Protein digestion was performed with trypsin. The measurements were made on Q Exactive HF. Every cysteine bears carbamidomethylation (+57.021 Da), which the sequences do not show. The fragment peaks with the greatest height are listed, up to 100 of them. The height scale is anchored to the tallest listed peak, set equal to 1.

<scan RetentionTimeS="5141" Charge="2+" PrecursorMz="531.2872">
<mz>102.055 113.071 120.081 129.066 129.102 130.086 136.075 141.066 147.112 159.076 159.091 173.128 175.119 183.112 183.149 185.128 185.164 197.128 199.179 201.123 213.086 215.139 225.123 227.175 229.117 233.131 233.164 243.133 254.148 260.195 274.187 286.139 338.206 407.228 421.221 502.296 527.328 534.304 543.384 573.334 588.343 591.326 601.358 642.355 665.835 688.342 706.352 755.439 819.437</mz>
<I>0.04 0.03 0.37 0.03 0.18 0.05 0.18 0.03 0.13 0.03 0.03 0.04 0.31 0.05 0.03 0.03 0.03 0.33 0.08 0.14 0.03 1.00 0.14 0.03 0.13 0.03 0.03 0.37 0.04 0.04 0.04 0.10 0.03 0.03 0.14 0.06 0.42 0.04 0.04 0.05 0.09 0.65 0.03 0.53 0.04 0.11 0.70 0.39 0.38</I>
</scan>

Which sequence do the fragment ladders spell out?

The 2+ precursor ion, m/z 531.2872, has neutral mass 1060.560 Da.

The y series is read from the C-terminus and starts from water plus a proton (19.018):
y1 175.119: +156.101 = R
y2 274.187: +99.068 = V
y3 421.221: +147.034 = M(+15.99)
y4 534.304: +113.083 = L/I
y5 591.326: +57.022 = G
y6 706.352: +115.026 = D
y7 819.437: +113.085 = L/I
Remaining mass between the last y ion and MH+: 242.13 = a gap consistent with E + L/I, or K + N

From these steps alone: [gap 242.13]LDGLM[+15.9949]VR. L = Leu or Ile.

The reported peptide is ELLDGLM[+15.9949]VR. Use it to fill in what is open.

The gap of 242.13 is EL, calculated 242.127.
Total: 1060.559 Da calculated, 1060.560 Da from the precursor.

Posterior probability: 99%
Annotation: 102.06 [a1]; 175.12 [y1]; 199.18 [int(LL-CO)]; 201.12 [int(LD-CO)]; 215.14 [a2]; 225.12 [b2-H2O]; 227.18 [int(LL)]; 229.12 [int(LD)]; 243.13 [b2]; 274.19 [y2]; 286.14 [int(LDG)]; 338.21 [b3-H2O]; 421.22 [y3]; 527.33 [y5-CH4SO]; 534.30 [y4]; 591.33 [y5]; 642.36 [y6-CH4SO]; 688.34 [y6-H2O]; 706.35 [y6]; 755.44 [y7-CH4SO]; 819.44 [y7]